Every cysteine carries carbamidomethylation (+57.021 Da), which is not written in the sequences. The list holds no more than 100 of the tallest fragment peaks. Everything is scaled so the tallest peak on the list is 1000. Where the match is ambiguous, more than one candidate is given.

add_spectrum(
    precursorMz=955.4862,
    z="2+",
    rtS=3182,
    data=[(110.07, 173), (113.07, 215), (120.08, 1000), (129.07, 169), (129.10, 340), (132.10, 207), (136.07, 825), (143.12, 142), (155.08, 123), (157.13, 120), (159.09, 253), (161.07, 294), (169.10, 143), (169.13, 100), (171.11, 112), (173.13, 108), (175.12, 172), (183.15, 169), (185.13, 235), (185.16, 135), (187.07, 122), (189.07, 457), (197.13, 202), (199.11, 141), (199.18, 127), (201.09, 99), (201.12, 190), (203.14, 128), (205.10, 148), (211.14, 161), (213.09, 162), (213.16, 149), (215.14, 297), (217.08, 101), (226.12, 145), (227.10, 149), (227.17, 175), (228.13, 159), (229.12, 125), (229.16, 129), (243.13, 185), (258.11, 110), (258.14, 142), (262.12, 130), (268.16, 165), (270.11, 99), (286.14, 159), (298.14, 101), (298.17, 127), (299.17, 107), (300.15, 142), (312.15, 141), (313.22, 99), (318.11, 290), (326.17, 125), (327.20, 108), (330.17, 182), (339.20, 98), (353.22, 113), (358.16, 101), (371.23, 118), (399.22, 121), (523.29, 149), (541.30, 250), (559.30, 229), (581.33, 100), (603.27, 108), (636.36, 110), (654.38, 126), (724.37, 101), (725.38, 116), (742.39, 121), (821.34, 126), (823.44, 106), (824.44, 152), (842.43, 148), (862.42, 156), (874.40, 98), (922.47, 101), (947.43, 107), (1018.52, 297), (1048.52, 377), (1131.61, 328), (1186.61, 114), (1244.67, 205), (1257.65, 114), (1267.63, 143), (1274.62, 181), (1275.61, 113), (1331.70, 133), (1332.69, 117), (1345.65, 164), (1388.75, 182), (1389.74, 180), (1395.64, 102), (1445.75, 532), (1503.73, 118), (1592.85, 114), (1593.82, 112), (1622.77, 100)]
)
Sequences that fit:
  GMEFGGSILRPEATGFGAL, high
Modified residues: none; Elemental formula: C85H132N22O26S; Calculated monoisotopic mass: 1908.9404 Da; Bonds covered: 14 of 18; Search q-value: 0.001; Measured neutral mass: 1908.958 Da; Order taken from the database: G1-M2, P11-E12, T14-G15, F16-G17
Peak labels:
- Imm-F, 120.08
- y15, 1445.75
- b2, 189.07
- b10, 1048.52
- y11, 1131.61
- y10, 1018.52
- a2, 161.07
- b3, 318.11
- y2-18, 185.13
- y1, 132.10
- y12, 1244.67
- y14, 1388.75
- b12, 1274.62
- b13, 1345.65
- y9, 862.42
- internal GSI, 258.14
- y13, 1331.70
- internal FGG, 262.12
- y2, 203.14
- internal GSIL, 371.23
- b15, 1503.73
- y16, 1592.85
- internal PEATGF, 603.27
- internal PEA, 298.14
- b9-18, 874.40

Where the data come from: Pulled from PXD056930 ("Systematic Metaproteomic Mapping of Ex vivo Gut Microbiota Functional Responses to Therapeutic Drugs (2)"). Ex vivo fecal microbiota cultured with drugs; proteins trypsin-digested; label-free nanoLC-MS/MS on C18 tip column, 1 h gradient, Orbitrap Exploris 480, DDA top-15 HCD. The protein sample was treated with trypsin for digestion. Run on Orbitrap Exploris 480, fragmented with HCD.